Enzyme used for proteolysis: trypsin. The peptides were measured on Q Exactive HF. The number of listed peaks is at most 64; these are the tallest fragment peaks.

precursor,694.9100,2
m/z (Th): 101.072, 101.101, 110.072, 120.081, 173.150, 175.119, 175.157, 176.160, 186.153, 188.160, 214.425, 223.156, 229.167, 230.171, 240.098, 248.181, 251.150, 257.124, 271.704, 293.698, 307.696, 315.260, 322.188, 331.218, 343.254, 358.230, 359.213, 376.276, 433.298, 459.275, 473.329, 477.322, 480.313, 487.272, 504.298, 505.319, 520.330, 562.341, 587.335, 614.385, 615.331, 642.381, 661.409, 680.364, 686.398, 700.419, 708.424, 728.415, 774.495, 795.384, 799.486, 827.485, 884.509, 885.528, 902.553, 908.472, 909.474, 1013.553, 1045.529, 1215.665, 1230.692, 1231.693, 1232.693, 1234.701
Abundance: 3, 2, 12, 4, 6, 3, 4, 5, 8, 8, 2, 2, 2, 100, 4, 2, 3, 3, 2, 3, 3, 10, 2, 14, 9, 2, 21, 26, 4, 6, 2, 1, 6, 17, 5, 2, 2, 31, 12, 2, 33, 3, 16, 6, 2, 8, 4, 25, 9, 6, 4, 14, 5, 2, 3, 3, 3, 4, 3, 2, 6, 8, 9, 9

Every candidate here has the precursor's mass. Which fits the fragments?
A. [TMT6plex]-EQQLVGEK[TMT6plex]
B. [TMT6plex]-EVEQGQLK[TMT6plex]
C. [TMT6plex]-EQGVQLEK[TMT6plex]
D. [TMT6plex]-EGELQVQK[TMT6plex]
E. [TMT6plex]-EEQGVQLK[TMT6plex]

The answer is A. b and y ion matches: 13 for A, 4 for B, 7 for C, 3 for D and 3 for E.

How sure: 0.90
Assignments: 230.171 is intact tag; 615.331 is b3; 562.341 is y3; 376.276 is y1; 728.415 is b4; 359.213 is b1; 487.272 is b2; 661.409 is y4; 827.485 is b5; 331.218 is a1; 587.335 is a3; 774.495 is y5; 700.419 is a4; 459.275 is a2; 884.509 is b6; 1013.553 is b7; 799.486 is a5; 902.553 is y6; 257.124 is internal QQ; 101.072 is imm(Q); 885.528 is y6-NH3; 686.398 is prec-NH3^2+; 505.319 is y2
Probably mixed in: [TMT6plex]-IHLDC[Carbamidomethyl]SGK[TMT6plex] (2+, m/z 694.39): 433.298 is y2; 480.313 is b2; 520.330 is y3; 680.364 is y4; 708.424 is b4; 795.384 is y5; 908.472 is y6; 1045.529 is y7